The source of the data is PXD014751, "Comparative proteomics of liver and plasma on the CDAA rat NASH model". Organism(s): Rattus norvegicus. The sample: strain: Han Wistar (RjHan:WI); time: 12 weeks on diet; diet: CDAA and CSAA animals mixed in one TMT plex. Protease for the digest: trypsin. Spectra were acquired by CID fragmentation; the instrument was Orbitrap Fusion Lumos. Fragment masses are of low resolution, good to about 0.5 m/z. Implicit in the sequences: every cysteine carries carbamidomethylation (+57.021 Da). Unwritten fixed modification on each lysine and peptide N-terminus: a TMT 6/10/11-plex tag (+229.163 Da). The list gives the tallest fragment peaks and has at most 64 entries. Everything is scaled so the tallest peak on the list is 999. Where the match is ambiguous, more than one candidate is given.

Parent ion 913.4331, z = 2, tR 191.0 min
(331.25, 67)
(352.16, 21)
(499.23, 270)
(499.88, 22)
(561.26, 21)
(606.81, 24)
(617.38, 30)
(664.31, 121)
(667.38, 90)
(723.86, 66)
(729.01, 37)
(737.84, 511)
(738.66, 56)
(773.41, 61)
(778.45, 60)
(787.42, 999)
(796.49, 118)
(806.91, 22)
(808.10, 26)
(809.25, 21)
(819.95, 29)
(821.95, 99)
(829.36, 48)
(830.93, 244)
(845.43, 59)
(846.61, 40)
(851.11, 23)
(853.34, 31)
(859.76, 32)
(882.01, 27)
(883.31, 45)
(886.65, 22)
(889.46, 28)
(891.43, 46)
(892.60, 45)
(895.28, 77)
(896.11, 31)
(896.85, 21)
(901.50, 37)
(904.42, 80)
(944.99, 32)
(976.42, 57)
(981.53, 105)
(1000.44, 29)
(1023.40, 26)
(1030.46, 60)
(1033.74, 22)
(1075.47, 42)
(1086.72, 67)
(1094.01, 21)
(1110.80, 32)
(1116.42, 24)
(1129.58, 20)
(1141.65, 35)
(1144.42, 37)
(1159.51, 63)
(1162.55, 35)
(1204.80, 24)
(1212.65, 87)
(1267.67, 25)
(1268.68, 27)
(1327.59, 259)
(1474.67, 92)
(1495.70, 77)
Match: TPAPAEGQCADFVSF
Confidence in the match: near certain
Alternatives: none found
Modified residues: only the fixed ones
Molecular formula: C78[13C]4H121N18[15N]O26S
Matched intensity: 32%
Backbone bonds with an ion: 9 of 14
Source protein: Malonyl-CoA decarboxylase, mitochondrial (Mlycd, Q920F5)
Location: 59-73
Residues whose order the peaks leave open: P2-A3, P4-A5, G7-Q8, V13-F15
Peaks accounted for: 331.25 b1, 352.16 y3, 499.23 y4, 667.38 b5, 778.45 b6-H2O, 796.49 b6, 845.43 y7, 846.61 y7+i, 904.42 precursor-H2O^2, 981.53 b8, 1030.46 y9, 1141.65 b9, 1159.51 y10, 1212.65 b10, 1327.59 y12, 1474.67 b12, 1495.70 y14